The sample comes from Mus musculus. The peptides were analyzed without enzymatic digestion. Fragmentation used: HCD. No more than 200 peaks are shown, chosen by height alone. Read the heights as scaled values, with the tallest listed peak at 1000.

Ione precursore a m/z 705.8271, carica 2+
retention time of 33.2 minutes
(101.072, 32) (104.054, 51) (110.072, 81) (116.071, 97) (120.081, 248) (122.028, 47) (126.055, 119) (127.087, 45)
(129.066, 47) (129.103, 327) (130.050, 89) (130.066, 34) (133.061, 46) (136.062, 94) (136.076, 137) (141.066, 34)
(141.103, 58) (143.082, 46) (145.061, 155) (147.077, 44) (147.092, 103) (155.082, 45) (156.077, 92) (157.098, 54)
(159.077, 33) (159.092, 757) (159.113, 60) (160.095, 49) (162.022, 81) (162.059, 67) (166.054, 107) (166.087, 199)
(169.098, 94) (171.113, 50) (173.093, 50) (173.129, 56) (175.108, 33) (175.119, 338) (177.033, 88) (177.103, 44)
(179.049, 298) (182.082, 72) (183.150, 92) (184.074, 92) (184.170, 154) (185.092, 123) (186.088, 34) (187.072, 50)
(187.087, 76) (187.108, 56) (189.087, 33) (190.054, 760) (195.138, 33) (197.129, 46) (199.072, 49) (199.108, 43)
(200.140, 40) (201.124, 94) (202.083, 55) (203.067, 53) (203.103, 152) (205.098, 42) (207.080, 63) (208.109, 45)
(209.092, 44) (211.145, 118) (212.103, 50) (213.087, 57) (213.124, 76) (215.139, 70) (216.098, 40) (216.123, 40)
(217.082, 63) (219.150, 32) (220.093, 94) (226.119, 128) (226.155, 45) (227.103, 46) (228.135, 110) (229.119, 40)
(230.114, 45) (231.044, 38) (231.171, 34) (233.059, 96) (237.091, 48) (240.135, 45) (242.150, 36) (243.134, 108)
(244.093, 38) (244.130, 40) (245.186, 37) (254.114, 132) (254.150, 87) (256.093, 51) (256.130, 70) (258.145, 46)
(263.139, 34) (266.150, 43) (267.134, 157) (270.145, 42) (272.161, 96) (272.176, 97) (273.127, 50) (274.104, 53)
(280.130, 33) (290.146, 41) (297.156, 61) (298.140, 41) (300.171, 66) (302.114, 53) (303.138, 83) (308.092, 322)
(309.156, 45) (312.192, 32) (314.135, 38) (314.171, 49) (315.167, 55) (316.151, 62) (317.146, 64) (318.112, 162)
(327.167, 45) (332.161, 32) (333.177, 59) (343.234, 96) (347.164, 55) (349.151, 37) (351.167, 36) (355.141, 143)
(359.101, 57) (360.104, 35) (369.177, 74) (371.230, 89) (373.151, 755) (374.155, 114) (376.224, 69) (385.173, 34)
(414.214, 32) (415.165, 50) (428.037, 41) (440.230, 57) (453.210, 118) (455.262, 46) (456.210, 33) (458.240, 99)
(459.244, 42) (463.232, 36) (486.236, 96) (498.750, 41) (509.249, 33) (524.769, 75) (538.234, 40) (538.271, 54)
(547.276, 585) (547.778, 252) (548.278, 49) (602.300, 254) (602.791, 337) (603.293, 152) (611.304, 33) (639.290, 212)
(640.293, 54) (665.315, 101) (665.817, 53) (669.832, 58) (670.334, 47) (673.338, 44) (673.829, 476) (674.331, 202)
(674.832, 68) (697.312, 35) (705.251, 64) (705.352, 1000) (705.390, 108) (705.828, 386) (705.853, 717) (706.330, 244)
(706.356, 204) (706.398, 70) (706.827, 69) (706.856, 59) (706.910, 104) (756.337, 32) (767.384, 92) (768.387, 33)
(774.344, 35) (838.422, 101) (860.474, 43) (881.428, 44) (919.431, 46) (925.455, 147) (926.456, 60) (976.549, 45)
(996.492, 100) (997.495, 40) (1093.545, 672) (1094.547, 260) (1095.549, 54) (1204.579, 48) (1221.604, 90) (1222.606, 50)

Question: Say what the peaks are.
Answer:
175.119,y1 +R
290.146,y2 +D
453.210,y3 +Y
639.290,y4 +W
767.384,y5 +K
838.422,y6 +A
925.455,y7 +S
463.232,y7++
996.492,y8 +A
498.750,y8++
1093.545,y9 +P
547.276,y9++
1221.604,y10 +Q
611.304,y10++
190.054,b1 +[+42.0106]-M[+15.9949]
318.112,b2 +Q
415.165,b3 +P
538.271,y9-H2O++
1204.579,y10-NH3
602.300,y10-H2O++
602.791,y10-NH3++
254.114,b2-CH4SO
351.167,b3-CH4SO
162.059,a1
673.829,parent-CH4SO++
697.312,parent-NH3++
705.828,parent++
212.103,internal ASA-H2O
230.114,internal ASA
256.130,internal PAS
297.156,internal QPA
327.167,internal PASA
455.262,internal PASAK
101.072,immonium Q
104.054,immonium M
136.076,immonium Y
159.092,immonium W
160.095,immonium W isotope
547.778,y9++ isotope
548.278,y9++ 2nd isotope
603.293,y10-NH3++ isotope
640.293,y4 isotope
674.331,parent-CH4SO++ isotope
674.832,parent-CH4SO++ 2nd isotope
706.330,parent++ isotope
706.827,parent++ 2nd isotope
768.387,y5 isotope
926.456,y7 isotope
997.495,y8 isotope
1094.547,y9 isotope
1095.549,y9 2nd isotope
1222.606,y10 isotope

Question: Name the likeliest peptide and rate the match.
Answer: {"[+42.0106]-M[+15.9949]QPASAKWYDR": "almost certain, 99%"}

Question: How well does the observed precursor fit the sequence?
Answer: Taking 705.8272 as the calculated m/z, the error equals -0.1 ppm.